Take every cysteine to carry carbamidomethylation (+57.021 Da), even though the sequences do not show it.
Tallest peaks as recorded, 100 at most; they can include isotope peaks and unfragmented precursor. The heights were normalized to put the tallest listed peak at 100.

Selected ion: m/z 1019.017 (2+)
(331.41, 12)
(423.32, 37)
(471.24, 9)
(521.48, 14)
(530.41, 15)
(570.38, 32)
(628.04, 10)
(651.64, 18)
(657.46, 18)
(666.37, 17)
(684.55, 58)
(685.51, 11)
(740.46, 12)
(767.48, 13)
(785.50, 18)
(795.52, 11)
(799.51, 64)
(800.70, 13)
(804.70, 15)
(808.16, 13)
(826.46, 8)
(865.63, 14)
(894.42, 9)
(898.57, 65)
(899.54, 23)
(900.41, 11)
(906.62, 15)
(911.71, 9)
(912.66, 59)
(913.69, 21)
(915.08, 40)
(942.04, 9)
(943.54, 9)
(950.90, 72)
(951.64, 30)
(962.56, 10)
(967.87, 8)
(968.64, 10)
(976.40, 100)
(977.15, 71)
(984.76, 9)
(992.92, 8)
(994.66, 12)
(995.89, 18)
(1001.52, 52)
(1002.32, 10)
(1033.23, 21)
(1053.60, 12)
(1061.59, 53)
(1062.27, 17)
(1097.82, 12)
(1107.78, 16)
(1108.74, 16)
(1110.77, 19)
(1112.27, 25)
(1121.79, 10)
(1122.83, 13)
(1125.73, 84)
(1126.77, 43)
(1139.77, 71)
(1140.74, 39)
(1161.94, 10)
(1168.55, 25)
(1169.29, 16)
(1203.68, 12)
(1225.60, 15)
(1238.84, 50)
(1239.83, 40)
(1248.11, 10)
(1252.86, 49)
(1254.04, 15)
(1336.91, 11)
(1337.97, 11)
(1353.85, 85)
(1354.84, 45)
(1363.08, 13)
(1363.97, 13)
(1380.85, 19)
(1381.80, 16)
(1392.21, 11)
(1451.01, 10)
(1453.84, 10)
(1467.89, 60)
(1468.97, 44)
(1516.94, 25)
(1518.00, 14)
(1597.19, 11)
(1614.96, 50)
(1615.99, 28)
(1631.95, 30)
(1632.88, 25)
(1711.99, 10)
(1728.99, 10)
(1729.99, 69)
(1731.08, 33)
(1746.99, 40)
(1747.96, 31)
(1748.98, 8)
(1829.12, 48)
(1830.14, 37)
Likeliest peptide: HAVDFSQINILDYDDK[+8.0142]K[+8.0142]
Probability correct: 99%
Runners-up: none in contention
Elemental formula: C78[13C]12H137N19[15N]4O30
Calculated mass: 2036.0186 Da
Matched intensity: 66%
Bond coverage: 14 of 16
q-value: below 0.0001
Protein match: Uncharacterized protein (NWMN_1746, A0A0H3KHB9)
Organism: Staphylococcus aureus
Observed mass: 2036.019 Da
Peak labels: {"521.48": "y4", "684.55": "y5", "799.51": "y6", "912.66": "y7", "1139.77": "y9", "1252.86": "y10", "1380.85": "y11", "1467.89": "y12", "1614.96": "y13", "1729.99": "y14", "1829.12": "y15", "915.08": "y15^2+", "950.90": "y16^2+", "423.32": "b4", "570.38": "b5", "657.46": "b6", "785.50": "b7", "898.57": "b8", "1125.73": "b10", "1238.84": "b11", "1353.85": "b12", "1516.94": "b13", "1631.95": "b14", "1746.99": "b15", "1121.79": "y9-H2O", "1711.99": "y14-H2O", "767.48": "b7-H2O", "994.66": "b9-H2O", "1107.78": "b10-H2O", "1108.74": "b10-NH3", "1336.91": "b12-NH3", "1728.99": "b15-H2O", "685.51": "y5 isotope", "800.70": "y6 isotope", "899.54": "b8 isotope", "913.69": "y7 isotope", "1126.77": "b10 isotope", "1140.74": "y9 isotope", "1239.83": "b11 isotope", "1254.04": "y10 isotope", "1337.97": "b12-NH3 isotope", "1354.84": "b12 isotope", "1381.80": "y11 isotope", "1468.97": "y12 isotope", "1518.00": "b13 isotope", "1615.99": "y13 isotope", "1632.88": "b14 isotope", "1731.08": "y14 isotope", "1747.96": "b15 isotope", "1830.14": "y15 isotope"}

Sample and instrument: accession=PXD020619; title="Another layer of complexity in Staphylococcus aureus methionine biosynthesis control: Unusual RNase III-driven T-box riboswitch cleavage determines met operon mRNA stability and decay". Sample organism: Staphylococcus aureus subsp. aureus str. Newman. The peptides come from proteins digested with trypsin. The spectra were recorded with CID fragmentation. The fragment scans are low resolution (about ±0.5 m/z).